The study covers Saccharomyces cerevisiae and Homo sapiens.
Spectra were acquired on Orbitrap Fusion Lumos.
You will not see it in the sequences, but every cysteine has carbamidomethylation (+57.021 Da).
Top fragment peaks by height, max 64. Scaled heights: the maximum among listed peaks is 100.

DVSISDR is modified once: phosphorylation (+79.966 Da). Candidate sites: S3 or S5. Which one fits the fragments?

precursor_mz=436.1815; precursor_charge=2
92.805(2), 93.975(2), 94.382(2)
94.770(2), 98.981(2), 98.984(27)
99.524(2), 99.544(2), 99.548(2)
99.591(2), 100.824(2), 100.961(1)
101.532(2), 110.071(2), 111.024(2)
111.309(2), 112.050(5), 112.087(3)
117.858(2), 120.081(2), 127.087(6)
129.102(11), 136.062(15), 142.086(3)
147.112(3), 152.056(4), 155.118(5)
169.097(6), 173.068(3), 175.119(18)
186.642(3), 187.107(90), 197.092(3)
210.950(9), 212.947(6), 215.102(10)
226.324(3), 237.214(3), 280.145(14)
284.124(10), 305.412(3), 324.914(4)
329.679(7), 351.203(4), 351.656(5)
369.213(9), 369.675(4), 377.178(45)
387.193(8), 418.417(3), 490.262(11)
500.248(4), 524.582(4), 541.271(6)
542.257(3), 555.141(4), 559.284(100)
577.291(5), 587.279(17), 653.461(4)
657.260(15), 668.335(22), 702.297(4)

S3 is the modified position, so the peptide reads DVS[+79.9663]ISDR. With the modification on S3 there is a fit to y3 at 377.178 and y4 at 490.262; with it on S5 there is not.

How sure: 99%
Annotation: 559.284 = y5-H3PO4, 187.107 = a2, 377.178 = y3, 175.119 = y1, 657.260 = y5, 280.145 = y5-H3PO4^2+, 490.262 = y4, 215.102 = b2, 284.124 = b3-H3PO4, 387.193 = p-H3PO4^2+, 329.679 = y6-H3PO4^2+, 112.087 = R-NH3 immonium, 197.092 = b2-H2O